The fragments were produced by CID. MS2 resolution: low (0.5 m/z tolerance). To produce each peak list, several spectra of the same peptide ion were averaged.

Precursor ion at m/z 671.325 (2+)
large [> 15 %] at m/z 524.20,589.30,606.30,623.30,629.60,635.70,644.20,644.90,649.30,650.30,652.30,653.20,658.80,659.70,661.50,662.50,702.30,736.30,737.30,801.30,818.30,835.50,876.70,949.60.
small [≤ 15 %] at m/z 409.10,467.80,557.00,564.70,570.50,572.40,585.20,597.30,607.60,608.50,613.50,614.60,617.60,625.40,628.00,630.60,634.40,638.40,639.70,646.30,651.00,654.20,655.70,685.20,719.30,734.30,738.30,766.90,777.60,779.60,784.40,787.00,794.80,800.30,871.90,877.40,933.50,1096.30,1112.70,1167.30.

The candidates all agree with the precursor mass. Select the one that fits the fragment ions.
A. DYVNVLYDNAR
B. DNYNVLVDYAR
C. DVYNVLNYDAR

Choose B, DNYNVLVDYAR. Count the b and y ions that match: 4 for A, 15 for B and 7 for C.

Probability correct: 99%
Fragment assignments:
- 409.10: y3
- 524.20: y4
- 623.30: y5
- 736.30: y6
- 835.50: y7
- 949.60: y8
- 1112.70: y9
- 557.00: y9++
- 606.30: b5
- 719.30: b6
- 818.30: b7
- 933.50: b8
- 1096.30: b9
- 589.30: b5-NH3
- 702.30: b6-NH3
- 800.30: b7-H2O
- 801.30: b7-NH3
- 737.30: y6 isotope